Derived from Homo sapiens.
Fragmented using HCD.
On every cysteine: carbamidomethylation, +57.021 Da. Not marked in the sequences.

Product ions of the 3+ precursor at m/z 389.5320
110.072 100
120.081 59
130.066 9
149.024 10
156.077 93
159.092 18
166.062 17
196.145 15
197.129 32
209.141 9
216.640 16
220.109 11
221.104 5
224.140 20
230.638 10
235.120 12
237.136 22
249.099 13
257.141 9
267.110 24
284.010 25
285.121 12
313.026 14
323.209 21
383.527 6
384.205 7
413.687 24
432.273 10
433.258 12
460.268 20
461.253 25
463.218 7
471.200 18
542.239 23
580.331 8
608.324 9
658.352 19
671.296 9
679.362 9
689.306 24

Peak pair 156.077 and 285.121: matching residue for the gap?
A gap of 129.044 fits glutamate (E), residue mass 129.043.

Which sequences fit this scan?
QLVHFAWEH (confidence 99%)

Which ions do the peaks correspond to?
- Imm-H, 110.07
- Imm-F, 120.08
- y1, 156.08
- Imm-W, 159.09
- internal-VH-28, 209.14
- b2-18, 224.14
- b4-18^2, 230.64
- internal-VH, 237.14
- y2-18, 267.11
- y2, 285.12
- b3-18, 323.21
- precursor-18^3, 383.53
- internal-VHF, 384.21
- y6^2, 413.69
- b4-18, 460.27
- b4-17, 461.25
- y7^2, 463.22
- y3, 471.20
- y4, 542.24
- b5-17, 608.32
- y5-18, 671.30
- b6-17, 679.36
- y5, 689.31